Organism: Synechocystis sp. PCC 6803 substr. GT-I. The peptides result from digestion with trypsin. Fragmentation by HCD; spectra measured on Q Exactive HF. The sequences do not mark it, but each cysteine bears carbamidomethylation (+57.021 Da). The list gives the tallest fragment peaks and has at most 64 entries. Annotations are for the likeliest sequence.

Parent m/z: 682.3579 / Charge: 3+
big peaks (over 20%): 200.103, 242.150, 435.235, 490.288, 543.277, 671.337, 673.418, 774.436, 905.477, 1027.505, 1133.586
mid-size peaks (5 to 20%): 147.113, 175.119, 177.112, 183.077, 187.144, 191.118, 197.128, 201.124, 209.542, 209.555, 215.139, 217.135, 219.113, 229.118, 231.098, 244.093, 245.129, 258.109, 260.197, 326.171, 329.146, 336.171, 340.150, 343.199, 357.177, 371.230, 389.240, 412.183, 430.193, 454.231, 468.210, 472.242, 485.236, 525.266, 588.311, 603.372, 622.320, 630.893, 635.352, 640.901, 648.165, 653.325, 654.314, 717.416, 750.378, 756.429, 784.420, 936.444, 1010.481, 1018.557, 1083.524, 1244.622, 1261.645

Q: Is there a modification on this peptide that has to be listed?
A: No, there is none to report.

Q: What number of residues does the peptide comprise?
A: Number of residues: 18.

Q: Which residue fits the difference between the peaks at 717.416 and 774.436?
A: A residue mass of 57.021, that of glycine (G), matches the observed gap of 57.020.

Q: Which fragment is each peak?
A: y1 +K at 147.113, y2 +L at 260.197, y3 +E at 389.240, y4 +T at 490.288, y5 +I at 603.372, y6 +N at 717.416, y7 +G at 774.436, y8 +M at 905.477, y9 +L at 1018.557, y10 +D at 1133.586, y11 +Q at 1261.645, b2 +AQ at 200.103, b3 +E at 329.146, b4 +T at 430.193, b5 +L at 543.277, b6 +Q at 671.337, b7 +L at 784.420, b9 +QD at 1027.505, y3-H2O at 371.230, y7-H2O at 756.429, y11-NH3 at 1244.622, y11-H2O^2 at 622.320, b2-NH3 at 183.077, b4-H2O at 412.183, b5-H2O at 525.266, b6-H2O at 653.325, b6-NH3 at 654.314, b9-NH3 at 1010.481, int. TL-CO at 187.144, int. TL-H2O at 197.128, int. DL-CO at 201.124, int. TL at 215.139, int. DL at 229.118, int. ET at 231.098, int. LQ at 242.150, int. QD at 244.093, int. QE at 258.109, int. TLQ at 343.199, int. LQD at 357.177, int. QETL at 472.242, int. QLQD at 485.236

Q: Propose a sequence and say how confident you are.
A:
#1 AQETLQLQDLMGNITELK - high, 99%

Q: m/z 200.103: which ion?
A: The ion observed at m/z 200.103 is b2. It represents the first 2 residues (AQ), charge 1+.

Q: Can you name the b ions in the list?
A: b2, b3, b4, b5, b6, b7 and b9.